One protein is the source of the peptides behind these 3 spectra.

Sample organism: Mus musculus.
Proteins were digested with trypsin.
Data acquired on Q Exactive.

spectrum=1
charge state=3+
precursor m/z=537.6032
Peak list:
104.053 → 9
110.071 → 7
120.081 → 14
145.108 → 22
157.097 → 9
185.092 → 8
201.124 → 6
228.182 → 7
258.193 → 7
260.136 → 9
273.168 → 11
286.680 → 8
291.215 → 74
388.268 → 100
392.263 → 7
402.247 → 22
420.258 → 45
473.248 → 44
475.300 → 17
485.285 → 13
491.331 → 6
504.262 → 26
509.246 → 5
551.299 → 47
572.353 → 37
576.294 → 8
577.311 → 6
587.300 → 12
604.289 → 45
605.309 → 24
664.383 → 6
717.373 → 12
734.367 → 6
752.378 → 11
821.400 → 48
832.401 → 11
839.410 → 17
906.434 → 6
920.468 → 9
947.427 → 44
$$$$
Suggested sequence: (itraq4)-QAEMLDDLMEK(itraq4)
Est. probability: 0.99
Peak annotations:
y(1): 291.215
y(3): 551.299
y(2): 420.258
b(4): 604.289
b(7): 947.427
b(3): 473.248
y(7)++: 504.262
y(2)-H2O: 402.247
cleaved tag: 145.108
b(5): 717.373
b(1): 273.168
b(6): 832.401
immonium M: 104.053
a(4): 576.294
y(4): 664.383

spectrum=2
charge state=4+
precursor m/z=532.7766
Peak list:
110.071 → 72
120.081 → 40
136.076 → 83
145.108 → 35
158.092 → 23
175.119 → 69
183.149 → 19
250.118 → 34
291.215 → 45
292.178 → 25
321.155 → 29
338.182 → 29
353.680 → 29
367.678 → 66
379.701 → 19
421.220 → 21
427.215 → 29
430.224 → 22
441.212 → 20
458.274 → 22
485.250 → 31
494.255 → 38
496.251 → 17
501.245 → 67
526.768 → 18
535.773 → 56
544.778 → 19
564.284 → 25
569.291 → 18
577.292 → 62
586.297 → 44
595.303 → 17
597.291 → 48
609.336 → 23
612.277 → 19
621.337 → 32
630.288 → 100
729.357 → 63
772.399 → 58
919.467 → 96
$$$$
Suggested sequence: (itraq4)-LEAYHTQTTPLVEYYR
Est. probability: 0.99
Peak annotations:
y(4): 630.288
immonium Y: 136.076
immonium H: 110.071
y(1): 175.119
y(3): 501.245
y(5): 729.357
b(8)-H2O++: 535.773
b(9)-H2O++: 586.297
b(7)++: 494.255
cleaved tag: 145.108
b(4): 621.337
b(7)-H2O++: 485.250
y(2): 338.182
y(2)-NH3: 321.155
y(1)-NH3: 158.092
b(6)++: 430.224
b(3): 458.274
b(6)-H2O++: 421.220
y(4)-H2O: 612.277
b(5)++: 379.701
b(8)++: 544.778
b(9)++: 595.303

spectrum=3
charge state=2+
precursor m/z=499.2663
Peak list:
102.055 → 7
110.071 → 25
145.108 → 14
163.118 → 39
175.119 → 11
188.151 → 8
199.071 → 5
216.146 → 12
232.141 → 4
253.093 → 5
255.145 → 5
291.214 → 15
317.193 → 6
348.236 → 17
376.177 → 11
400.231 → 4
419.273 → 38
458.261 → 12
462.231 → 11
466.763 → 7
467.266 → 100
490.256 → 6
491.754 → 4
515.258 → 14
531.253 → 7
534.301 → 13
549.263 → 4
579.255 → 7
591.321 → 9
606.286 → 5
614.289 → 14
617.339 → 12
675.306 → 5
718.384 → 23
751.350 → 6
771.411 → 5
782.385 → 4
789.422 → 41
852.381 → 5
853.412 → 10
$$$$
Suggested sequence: (itraq4)-ATM(ox)DAGK(itraq4)
Est. probability: 0.99
Peak annotations:
precursor-CH4SO++: 467.266
y(3): 419.273
y(6)-CH4SO: 718.384
y(2): 348.236
y(1): 291.214
b(4)-CH4SO: 515.258
cleaved tag: 145.108
y(4): 534.301
y(5)-CH4SO: 617.339
b(1): 216.146
a(1): 188.151
b(4): 579.255
precursor-H2O++: 490.256
b(2): 317.193
b(3)-CH4SO: 400.231
y(6): 782.385

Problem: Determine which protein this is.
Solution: Adenylate kinase 2, mitochondrial (Ak2, Q9WTP6).

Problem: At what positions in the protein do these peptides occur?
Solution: ATMDAGK (66-72), QAEMLDDLMEK (107-117), LEAYHTQTTPLVEYYR (187-202).

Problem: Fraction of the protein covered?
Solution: 14% (34 of 239 residues).